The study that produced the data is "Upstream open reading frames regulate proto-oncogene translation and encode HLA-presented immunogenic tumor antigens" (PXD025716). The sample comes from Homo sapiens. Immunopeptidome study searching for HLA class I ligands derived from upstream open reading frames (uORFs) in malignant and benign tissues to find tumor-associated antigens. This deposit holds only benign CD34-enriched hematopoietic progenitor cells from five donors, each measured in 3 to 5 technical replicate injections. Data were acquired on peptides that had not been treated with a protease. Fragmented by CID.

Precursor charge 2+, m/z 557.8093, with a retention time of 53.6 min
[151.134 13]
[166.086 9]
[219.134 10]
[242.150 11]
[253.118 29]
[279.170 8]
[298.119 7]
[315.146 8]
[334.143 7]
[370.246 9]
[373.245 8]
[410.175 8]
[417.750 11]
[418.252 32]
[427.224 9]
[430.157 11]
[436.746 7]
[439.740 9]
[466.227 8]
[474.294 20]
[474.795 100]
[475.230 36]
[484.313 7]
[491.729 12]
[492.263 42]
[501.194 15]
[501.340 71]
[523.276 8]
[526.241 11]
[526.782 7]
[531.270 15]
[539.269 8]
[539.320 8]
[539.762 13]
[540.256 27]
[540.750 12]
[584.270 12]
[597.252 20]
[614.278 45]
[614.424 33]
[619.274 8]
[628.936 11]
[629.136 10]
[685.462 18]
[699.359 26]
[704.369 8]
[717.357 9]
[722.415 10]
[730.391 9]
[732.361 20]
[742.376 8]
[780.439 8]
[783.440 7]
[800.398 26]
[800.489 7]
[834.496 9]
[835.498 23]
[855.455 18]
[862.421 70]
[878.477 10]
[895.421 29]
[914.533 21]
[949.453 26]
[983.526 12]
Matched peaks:
373.245,y3
501.340,y4
614.424,y5
685.462,y6
800.489,y7
914.533,y8
430.157,b4
501.194,b5
614.278,b6
742.376,b7
855.455,b8
983.526,b9
492.263,b9++
242.150,y2-H2O
484.313,y4-NH3
597.252,b6-NH3
370.246,int. KLQ
Rank 1: AENDAIKLQL (0.99)
Chemical formula: C48H83N13O17 | Error: +0.9 ppm | Share of listed intensity explained: 31% | Bonds covered: 8 of 9 | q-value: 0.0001 | Protein match: Rap1 GTPase-GDP dissociation stimulator 1 (RAP1GDS1, P52306) | Protein positions: 252-261 | Taxon: Homo sapiens | Order not fixed by the main ion series: A1-E2